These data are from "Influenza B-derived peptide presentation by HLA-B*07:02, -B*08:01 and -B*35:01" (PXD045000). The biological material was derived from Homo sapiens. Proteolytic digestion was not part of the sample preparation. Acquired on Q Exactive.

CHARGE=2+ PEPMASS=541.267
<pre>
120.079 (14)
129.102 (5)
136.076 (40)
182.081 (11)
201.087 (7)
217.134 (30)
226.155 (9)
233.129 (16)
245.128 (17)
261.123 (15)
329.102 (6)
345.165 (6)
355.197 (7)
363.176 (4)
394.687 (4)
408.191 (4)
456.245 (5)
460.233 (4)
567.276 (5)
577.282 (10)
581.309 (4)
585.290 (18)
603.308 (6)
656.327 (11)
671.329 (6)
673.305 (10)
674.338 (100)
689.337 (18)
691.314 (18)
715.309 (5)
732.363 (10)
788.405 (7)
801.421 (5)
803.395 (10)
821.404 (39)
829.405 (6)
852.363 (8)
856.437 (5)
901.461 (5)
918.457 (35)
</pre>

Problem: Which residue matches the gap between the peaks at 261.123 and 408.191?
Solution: The match is phenylalanine (F): gap 147.068, residue mass 147.068.

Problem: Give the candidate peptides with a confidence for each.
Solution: YPFPKETEA (0.99)

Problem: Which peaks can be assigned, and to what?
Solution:
120.079  Imm-F
136.076  Imm-Y
201.087  y(2)-18
217.134  int PF-28
226.155  int PK
233.129  a(2)
245.128  int PF
261.123  b(2)
355.197  int PKE
408.191  b(3)
456.245  int PKET
577.282  y(5)
585.290  int PKETE
656.327  y(6)-18
674.338  y(6)
803.395  y(7)-18
821.404  y(7)
918.457  y(8)

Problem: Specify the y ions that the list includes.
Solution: y5, y6, y7 and y8.

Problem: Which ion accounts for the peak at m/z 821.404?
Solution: The ion y(7) accounts for m/z 821.404: the last 7 residues (FPKETEA), charge 1+.